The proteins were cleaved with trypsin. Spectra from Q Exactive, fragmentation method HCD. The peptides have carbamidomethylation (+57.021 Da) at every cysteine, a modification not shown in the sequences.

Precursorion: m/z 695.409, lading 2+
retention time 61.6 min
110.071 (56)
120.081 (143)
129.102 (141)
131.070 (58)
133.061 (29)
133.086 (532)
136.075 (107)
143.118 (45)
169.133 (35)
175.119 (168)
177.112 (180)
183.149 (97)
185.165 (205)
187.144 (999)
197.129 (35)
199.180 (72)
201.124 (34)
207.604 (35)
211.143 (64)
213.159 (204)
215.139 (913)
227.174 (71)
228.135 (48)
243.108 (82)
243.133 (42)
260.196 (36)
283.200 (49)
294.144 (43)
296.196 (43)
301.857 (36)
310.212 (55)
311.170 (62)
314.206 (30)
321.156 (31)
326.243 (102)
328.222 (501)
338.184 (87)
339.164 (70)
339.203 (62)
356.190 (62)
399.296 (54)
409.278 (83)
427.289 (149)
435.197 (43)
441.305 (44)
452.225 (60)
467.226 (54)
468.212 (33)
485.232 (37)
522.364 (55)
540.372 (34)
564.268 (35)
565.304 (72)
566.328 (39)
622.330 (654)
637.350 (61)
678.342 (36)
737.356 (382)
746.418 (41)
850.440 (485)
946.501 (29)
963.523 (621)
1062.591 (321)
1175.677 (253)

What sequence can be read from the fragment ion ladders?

Precursor m/z 695.409 at 2+ works out to 1388.803 Da neutral mass.

From a start of water plus a proton (19.018), the y ions read from the C-terminal end:
y1 175.119: +156.101 = R
y2 338.184: +163.065 = Y
y3 452.225: +114.041 = N
y4 565.304: +113.079 = L/I
y5 622.330: +57.026 = G
y6 737.356: +115.026 = D
y7 850.440: +113.084 = L/I
y8 963.523: +113.083 = L/I
y9 1062.591: +99.068 = V
y10 1175.677: +113.086 = L/I
Step from the final y ion to the whole peptide (MH+): 214.13 = maybe L/I + T; order not shown

b series (read from the N-terminus; start 1.007, a proton):
b2 215.139: +214.132 = maybe L/I + T; order not shown
b3 328.222: +113.083 = L/I
b4 427.289: +99.067 = V
b5 540.372: +113.083 = L/I

That gives <214.132>LVLLDGLNYR; these steps do not settle the rest. Each L may be isoleucine.

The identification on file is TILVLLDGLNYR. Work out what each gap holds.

214.132 = TI (calculated 214.132)
Calculated mass 1388.803 Da; observed 1388.803 Da.

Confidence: almost certain, 99%
Fragment ions: y(1) = 175.119, y(2) = 338.184, y(3) = 452.225, y(4) = 565.304, y(5) = 622.330, y(6) = 737.356, y(7) = 850.440, y(8) = 963.523, y(9) = 1062.591, y(10) = 1175.677, b(2) = 215.139, b(3) = 328.222, b(4) = 427.289, b(5) = 540.372, y(2)-NH3 = 321.156, y(3)-NH3 = 435.197, y(8)-NH3 = 946.501, b(2)-H2O = 197.129, b(3)-H2O = 310.212, b(4)-H2O = 409.278, b(5)-H2O = 522.364, a(2) = 187.144, a(4) = 399.296, internal LV-CO = 185.165, internal IL-CO = 199.180, internal LV = 213.159, internal IL = 227.174, internal LN = 228.135, internal ILV = 326.243, imm. Y = 136.075